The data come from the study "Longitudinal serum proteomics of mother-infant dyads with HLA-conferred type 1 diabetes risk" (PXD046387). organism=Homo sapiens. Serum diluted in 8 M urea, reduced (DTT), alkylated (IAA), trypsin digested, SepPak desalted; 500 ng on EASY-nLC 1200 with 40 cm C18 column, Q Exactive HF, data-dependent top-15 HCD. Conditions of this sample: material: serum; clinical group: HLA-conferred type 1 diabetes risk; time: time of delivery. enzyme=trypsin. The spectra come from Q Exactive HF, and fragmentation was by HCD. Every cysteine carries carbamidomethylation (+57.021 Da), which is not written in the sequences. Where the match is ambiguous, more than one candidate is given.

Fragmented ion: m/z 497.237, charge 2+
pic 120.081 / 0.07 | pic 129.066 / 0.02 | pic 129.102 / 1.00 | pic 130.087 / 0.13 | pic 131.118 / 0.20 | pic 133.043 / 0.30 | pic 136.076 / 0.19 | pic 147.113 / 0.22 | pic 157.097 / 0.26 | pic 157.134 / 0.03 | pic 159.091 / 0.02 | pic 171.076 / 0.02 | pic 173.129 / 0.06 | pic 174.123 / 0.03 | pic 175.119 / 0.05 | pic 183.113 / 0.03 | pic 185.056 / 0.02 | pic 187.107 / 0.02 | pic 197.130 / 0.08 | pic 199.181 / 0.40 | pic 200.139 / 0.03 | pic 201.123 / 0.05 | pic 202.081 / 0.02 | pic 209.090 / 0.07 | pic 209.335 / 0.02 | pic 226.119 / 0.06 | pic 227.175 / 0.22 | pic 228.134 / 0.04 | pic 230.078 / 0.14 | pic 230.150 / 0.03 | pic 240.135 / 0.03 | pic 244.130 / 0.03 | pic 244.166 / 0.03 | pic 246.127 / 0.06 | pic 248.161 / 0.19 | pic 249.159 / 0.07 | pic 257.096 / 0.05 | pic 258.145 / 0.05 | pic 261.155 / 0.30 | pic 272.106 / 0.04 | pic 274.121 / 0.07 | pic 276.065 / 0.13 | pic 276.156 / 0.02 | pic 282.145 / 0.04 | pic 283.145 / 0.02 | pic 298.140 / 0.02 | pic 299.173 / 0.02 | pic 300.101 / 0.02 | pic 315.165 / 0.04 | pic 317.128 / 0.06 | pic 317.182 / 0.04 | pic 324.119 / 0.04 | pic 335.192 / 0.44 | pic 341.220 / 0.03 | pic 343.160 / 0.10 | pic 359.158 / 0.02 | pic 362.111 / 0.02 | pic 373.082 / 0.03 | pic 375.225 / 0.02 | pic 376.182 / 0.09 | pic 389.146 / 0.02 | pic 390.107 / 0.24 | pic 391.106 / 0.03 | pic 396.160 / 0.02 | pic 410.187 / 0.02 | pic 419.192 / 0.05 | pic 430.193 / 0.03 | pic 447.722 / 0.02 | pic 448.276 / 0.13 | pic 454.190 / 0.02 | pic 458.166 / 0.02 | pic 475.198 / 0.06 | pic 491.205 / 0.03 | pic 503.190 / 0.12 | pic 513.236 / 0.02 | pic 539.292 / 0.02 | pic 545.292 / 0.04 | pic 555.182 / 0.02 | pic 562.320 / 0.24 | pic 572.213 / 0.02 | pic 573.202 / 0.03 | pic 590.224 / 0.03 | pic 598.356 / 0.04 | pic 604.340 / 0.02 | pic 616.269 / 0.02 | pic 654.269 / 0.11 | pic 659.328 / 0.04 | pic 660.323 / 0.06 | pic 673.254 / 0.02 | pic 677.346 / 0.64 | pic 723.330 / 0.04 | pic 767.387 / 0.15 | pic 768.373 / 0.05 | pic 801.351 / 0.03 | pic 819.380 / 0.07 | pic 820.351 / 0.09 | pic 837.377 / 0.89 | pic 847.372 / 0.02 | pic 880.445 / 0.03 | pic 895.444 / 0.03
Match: (+43.01)-LCDNLSTK
Assignment confidence: medium
Alternative assignments: none in contention
Fragment annotation:
a1 129.102
y1-NH3 130.087
imm. C(cam) 133.043
y1 147.113
b1 157.097
internal-LS-CO 173.129
internal-LS-H2O 183.113
internal-NL-CO 200.139
internal-LS 201.123
internal-DN-CO 202.081
internal-NL 228.134
internal-DN 230.078
y2-H2O 230.150
y2 248.161
internal-CD 276.065
internal-NLS 315.165
b2 317.128
y3-H2O 317.182
y3 335.192
internal-DNL 343.160
internal-CDN 390.107
y7-H2O²⁺ 410.187
y7²⁺ 419.192
internal-DNLS 430.193
y4 448.276
internal-CDNL 503.190
y5-NH3 545.292
y5 562.320
y6-NH3 660.323
y6 677.346
y7-NH3 820.351
y7 837.377